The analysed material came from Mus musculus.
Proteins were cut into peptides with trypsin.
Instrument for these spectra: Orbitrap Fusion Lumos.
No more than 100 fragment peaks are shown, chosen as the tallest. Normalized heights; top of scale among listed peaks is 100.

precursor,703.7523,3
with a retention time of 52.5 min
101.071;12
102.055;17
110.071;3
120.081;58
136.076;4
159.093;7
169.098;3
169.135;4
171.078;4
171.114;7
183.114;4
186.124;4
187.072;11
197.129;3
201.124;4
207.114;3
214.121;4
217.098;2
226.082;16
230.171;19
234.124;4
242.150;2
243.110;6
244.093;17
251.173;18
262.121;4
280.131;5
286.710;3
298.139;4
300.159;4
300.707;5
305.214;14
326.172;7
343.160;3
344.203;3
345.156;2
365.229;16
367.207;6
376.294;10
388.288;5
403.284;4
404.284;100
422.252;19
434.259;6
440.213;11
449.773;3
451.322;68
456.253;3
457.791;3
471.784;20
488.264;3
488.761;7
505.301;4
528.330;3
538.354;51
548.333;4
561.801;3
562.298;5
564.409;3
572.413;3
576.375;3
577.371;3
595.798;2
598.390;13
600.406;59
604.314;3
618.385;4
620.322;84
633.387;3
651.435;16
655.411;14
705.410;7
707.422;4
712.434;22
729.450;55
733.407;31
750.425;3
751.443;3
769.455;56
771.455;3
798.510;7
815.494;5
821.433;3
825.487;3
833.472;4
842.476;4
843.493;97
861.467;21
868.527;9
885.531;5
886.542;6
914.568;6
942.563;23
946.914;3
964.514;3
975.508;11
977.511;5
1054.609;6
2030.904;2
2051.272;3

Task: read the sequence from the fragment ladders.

The precursor appears at m/z 703.7523 with charge 3+; its neutral mass is 2108.235 Da.

Start at 19.018 (water plus a proton) and follow the y series from the C-terminus:
y1 451.322: +432.304 = K(+304.21)
y2 598.390: +147.068 = F
y3 655.411: +57.021 = G
y4 712.434: +57.023 = G
y5 769.455: +57.021 = G
y6 868.527: +99.072 = V
MH+ minus the last y ion: 1240.72 = a stretch that the mass alone does not identify

b series, N-terminal end first, starting from the mass of a proton (1.007):
b1 404.284: +403.277 = V with the terminal +304.21
b3 600.406: +196.122 = a gap consistent with P + V
b4 729.450: +129.044 = E
b5 843.493: +114.043 = N
b6 942.563: +99.070 = V

b 942.563 plus y 868.527 differs from the neutral mass plus two protons by 299.16 = a gap consistent with L/I + W

Reading, N- to C-terminus: [TMTpro]-V{196.122}ENV{299.16}VGGGFK[TMTpro] (unresolved stretches are given as masses).

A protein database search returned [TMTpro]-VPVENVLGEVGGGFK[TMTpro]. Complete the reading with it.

196.122: PV, 196.121 by calculation
299.16: LGE, 299.148 by calculation
Total: 2108.213 Da calculated, 2108.235 Da from the precursor.

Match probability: 90%
Matched peaks:
| m/z | ion |
|---|---|
| 102.055 | E immonium |
| 120.081 | F immonium |
| 169.135 | PV-CO internal |
| 171.114 | LG internal |
| 186.124 | NV-CO internal |
| 187.072 | GE internal |
| 197.129 | PV internal |
| 214.121 | NV internal |
| 226.082 | EN-H2O internal |
| 244.093 | EN internal |
| 262.121 | GGF internal |
| 300.159 | LGE internal |
| 305.214 | cleaved tag |
| 326.172 | PVE internal |
| 343.160 | VEN internal |
| 404.284 | b1 |
| 440.213 | PVEN internal |
| 451.322 | y1 |
| 572.413 | a3 |
| 598.390 | y2 |
| 600.406 | b3 |
| 655.411 | y3 |
| 712.434 | y4 |
| 729.450 | b4 |
| 769.455 | y5 |
| 815.494 | a5 |
| 825.487 | b5-H2O |
| 843.493 | b5 |
| 868.527 | y6 |
| 914.568 | a6 |
| 942.563 | b6 |
Likely interfering peptide: [TMTpro]-EADIQNFTSFISK[TMTpro] (3+, m/z 703.39): y2 538.354, b3 620.322, y3 651.435, b4 733.407, y4 798.510, b5 861.467, b6 975.508